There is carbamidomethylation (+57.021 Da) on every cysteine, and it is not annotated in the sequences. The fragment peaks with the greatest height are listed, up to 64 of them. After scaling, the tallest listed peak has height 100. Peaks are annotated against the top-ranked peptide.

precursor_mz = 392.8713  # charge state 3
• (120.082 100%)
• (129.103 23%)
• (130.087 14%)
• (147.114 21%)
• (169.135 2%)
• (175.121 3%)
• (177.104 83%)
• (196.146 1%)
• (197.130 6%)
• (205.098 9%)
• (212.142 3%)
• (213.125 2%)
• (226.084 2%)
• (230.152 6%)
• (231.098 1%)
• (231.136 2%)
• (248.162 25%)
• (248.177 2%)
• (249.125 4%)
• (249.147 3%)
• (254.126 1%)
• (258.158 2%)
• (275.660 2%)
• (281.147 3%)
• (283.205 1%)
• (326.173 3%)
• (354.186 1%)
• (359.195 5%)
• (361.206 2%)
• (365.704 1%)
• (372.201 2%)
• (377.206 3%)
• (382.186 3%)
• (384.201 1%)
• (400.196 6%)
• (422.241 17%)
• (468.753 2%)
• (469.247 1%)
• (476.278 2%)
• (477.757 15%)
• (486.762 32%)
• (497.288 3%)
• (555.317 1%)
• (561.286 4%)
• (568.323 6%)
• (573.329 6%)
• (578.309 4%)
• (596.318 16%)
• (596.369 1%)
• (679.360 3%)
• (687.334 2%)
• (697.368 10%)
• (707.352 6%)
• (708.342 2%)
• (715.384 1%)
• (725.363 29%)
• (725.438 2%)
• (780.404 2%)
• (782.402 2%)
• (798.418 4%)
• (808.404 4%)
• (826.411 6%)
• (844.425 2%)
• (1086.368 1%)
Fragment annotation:
  120.08 immonium F
  177.10 a2
  486.76 y8++
  248.16 y2
  129.10 y1-H2O
  147.11 y1
  422.24 y7++
  477.76 y8-H2O++
  130.09 y1-NH3
  205.10 b2
  197.13 internal PV
  573.33 y5
  400.20 internal ENR
  230.15 y2-H2O
  359.20 y3-H2O
  382.19 internal ENR-H2O
  377.21 y3
  326.17 internal PVE
  169.14 internal PV-CO
  476.28 y4
  231.14 y2-NH3
  782.40 b7-H2O
  231.10 internal ET
  555.32 y5-H2O
Peptide: GFENRPVETK - 99%
Calculated monoisotopic mass: 1175.5935 Da
Error: -1.2 ppm
Share of listed intensity explained: 72%
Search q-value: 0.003
Protein: Maternal protein tudor-like isoform X1 (LOC113498000, A0A7E5VZE7)
Location: 635-644
Taxon: Trichoplusia ni
Observed mass: 1175.592 Da

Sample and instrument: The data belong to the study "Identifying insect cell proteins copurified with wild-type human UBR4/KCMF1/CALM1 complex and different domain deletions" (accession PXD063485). The biological source of the sample is Trichoplusia ni. Experimental condition: strain: High Five cells; material: purified recombinant human UBR4/KCMF1/CALM1 complex with copurified insect proteins; extract: HisTrap affinity and size-exclusion purification. The protease used was trypsin. Which instrument and fragmentation? Orbitrap Exploris 480 and HCD.